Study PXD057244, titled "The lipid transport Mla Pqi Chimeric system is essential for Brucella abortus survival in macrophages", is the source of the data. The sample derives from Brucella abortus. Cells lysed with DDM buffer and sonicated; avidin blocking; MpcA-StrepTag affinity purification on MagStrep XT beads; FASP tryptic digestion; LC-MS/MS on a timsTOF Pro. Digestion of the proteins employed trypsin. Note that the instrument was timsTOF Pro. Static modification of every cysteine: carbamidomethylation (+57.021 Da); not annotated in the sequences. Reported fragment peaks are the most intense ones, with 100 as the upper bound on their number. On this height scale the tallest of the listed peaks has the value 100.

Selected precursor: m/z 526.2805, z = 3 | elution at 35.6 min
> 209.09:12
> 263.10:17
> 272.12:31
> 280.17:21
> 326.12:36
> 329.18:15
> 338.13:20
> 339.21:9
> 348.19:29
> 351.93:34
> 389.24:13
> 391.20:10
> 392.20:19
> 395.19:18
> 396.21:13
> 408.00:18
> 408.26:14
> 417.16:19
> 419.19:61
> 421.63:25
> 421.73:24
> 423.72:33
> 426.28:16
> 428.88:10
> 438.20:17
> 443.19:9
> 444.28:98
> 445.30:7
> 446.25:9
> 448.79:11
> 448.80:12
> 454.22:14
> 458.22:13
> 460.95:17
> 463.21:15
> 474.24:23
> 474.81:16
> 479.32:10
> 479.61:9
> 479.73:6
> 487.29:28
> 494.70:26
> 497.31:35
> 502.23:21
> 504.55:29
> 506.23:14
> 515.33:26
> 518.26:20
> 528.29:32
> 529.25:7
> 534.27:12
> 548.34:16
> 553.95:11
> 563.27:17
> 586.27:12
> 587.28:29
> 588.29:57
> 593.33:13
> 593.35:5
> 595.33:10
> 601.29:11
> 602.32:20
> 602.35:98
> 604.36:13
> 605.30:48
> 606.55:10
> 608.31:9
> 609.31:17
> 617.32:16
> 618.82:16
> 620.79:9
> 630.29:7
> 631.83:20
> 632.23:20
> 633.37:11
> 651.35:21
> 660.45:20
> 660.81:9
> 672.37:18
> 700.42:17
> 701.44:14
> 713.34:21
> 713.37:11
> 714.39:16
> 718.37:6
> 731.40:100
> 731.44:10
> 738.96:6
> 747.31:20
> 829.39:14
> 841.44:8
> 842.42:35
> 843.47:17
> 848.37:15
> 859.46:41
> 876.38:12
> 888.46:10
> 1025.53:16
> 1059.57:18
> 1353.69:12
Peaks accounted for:
731.40  y(7)
444.28  y(4)
602.35  y(6)
419.19  b(4)
605.30  b(6)
859.46  y(8)
842.42  y(8)-NH3
497.31  y(5)-H2O
272.12  b(3)
587.28  b(6)-H2O
518.26  b(5)
1059.57  y(10)
426.28  y(4)-H2O
829.39  b(8)-NH3
458.22  internal SIQE
713.37  y(7)-H2O
391.20  a(4)
841.44  y(8)-H2O
718.37  b(7)
Rank 1: VGDFVSIQESAPISK
Assignment confidence: 0.99
Mods: none
Molecular formula: C70H113N17O24
Calculated mass: 1575.8144 Da
Mass error: +3.3 ppm
Explained intensity: 34%
Backbone bonds with an ion: 8 of 14
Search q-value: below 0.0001
Source protein: Small ribosomal subunit protein uS17 (rpsQ, Q57CR7)
Location: 53-67
Neutral mass: 1575.820 Da